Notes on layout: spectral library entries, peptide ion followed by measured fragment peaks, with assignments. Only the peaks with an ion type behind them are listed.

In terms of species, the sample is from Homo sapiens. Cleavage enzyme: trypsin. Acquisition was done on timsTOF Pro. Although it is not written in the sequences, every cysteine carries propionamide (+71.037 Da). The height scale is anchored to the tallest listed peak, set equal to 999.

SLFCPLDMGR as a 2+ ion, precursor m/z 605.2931
344.680,49 <y6^2+>
348.194,79 <b3>
363.184,68 <y3>
478.206,60 <y4>
522.234,38 <b4>
671.318,45 <y6-NH3>
688.345,999 <y6>
844.365,35 <y7-H2O>
862.390,440 <y7>
1009.455,258 <y8>
Conf.: confident